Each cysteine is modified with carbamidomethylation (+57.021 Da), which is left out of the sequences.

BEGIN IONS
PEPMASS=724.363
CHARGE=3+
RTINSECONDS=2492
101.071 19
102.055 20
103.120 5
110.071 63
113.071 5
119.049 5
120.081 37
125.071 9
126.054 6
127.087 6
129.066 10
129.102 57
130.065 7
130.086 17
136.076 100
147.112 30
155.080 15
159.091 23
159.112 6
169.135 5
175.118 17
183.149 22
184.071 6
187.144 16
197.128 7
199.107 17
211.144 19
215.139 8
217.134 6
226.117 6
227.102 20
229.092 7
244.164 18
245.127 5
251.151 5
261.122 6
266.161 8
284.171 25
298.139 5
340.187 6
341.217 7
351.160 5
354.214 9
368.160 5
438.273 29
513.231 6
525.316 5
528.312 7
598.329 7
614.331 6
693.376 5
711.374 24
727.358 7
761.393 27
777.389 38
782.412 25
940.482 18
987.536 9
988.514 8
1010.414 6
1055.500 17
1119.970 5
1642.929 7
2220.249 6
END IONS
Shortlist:
- KGPAP[Oxidation]FYPLEDGTAGEQLHK | low
- KGPAPFYP[Oxidation]LEDGTAGEQLHK | very low
Same sequence; the site is what is uncertain.
Measured neutral mass: 2170.067 Da
Fragment ions for the first candidate:
ion	m/z
y1	147.112
y2	284.171
y4	525.316
y6	711.374
y7	782.412
y9	940.482
y10	1055.500
b4	354.214
b6	614.331
b7	777.389
b9	987.536
y1-H2O	129.102
y1-NH3	130.086
y2-H2O	266.161
y6-H2O	693.376
internal GP-CO	127.087
internal AG	129.066
internal GP	155.080
internal PL-CO	183.149
internal PL	211.144
internal GPA	226.117
internal LH	251.151
internal P[Oxidation]F	261.122
internal PLE	340.187
immonium Q	101.071
immonium E	102.055
immonium H	110.071
immonium F	120.081
immonium Y	136.076

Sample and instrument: Digestion protease: trypsin. Tandem mass spectra were obtained on Q Exactive by means of HCD fragmentation.